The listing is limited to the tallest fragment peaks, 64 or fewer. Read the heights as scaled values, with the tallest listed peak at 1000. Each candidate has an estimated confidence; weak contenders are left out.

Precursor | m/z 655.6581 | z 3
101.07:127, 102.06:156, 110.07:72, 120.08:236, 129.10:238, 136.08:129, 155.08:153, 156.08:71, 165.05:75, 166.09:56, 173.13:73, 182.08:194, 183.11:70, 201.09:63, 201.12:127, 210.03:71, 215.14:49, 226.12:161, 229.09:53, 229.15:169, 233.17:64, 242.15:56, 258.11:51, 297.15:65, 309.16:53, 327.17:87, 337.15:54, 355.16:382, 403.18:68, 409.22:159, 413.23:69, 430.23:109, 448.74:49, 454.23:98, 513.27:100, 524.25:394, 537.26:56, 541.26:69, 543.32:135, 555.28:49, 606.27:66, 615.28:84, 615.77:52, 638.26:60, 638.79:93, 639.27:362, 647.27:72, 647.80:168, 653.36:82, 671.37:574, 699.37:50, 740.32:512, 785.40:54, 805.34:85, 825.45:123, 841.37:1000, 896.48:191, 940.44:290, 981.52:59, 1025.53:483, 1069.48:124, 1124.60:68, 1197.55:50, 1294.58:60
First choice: KSDVLQPGAEVTTDDRAY (0.99)
Mods: none | Molecular formula: C83H133N23O32 | Theoretical neutral mass: 1963.9487 Da | Mass error: +1.9 ppm | Bond coverage: 14 of 17 | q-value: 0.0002 | From protein: Protein transport protein Sec24C (SEC24C, P53992) | Protein positions: 913-930 | Organism: Homo sapiens | Observed mass: 1963.952 Da | Order not shown by the fragments: K1-D3, R16-A17
Peaks accounted for:
- 101.07: Q immonium
- 102.06: E immonium
- 136.08: Y immonium
- 155.08: int PG
- 166.09: b3^2+
- 173.13: int VT-CO
- 182.08: y1
- 183.11: int VT-H2O
- 201.09: int AE
- 201.12: int VT
- 226.12: int QP
- 242.15: int LQ
- 258.11: int GAE
- 355.16: int PGAE
- 409.22: y3
- 413.23: b8^2+
- 430.23: b4
- 448.74: b9^2+
- 454.23: int PGAEV
- 513.27: b10^2+
- 524.25: y4
- 543.32: b5
- 555.28: int PGAEVT
- 639.27: y5
- 647.80: y12^2+
- 653.36: b6-H2O
- 671.37: b6
- 740.32: y6
- 825.45: b8
- 841.37: y7
- 896.48: b9
- 940.44: y8
- 1025.53: b10
- 1069.48: y9
- 1124.60: b11
- 1197.55: y11
- 1294.58: y12

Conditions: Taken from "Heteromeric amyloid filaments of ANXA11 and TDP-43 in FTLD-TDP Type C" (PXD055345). Taxon: Homo sapiens. The sample: material: prefrontal cortex, sarkosyl-insoluble filament extract; clinical group: FTLD-TDP type C; extract: sarkosyl-insoluble, chymotrypsin digest; fraction: 1. Cleavage enzyme: chymotrypsin. The fragmentation method was HCD, and the measurements were made on Q Exactive Plus.